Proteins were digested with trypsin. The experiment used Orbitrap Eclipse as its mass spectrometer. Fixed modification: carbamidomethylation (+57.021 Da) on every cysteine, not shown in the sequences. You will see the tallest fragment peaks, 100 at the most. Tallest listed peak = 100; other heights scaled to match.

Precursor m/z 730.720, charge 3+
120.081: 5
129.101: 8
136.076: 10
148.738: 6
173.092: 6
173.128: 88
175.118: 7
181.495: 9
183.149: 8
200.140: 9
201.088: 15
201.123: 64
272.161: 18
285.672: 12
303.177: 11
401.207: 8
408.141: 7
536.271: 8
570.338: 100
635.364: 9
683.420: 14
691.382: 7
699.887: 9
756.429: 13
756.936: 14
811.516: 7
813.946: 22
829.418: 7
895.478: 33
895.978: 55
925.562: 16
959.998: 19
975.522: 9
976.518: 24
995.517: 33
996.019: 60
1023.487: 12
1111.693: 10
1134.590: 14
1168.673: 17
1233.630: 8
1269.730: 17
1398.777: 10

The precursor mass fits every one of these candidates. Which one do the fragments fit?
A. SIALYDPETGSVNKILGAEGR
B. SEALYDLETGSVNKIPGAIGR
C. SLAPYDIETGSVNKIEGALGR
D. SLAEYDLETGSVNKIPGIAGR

Chosen: D (SLAEYDLETGSVNKIPGIAGR).

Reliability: secure
Fragment ions:
y1: 175.118
y3: 303.177
y6: 570.338
y6^2: 285.672
y7: 683.420
y8: 811.516
y9: 925.562
y12: 1168.673
y13: 1269.730
y13^2: 635.364
y14: 1398.777
y14^2: 699.887
y15^2: 756.429
y16^2: 813.946
y17^2: 895.478
y18^2: 959.998
y19^2: 995.517
b2: 201.123
b3: 272.161
b4: 401.207
y14-17^2: 691.382
a2: 173.128
internal AE-28: 173.092
internal AE: 201.088
internal EYD: 408.141
imm. Y: 136.076
y15^2 iso1: 756.936
y17^2 iso1: 895.978
y19^2 iso1: 996.019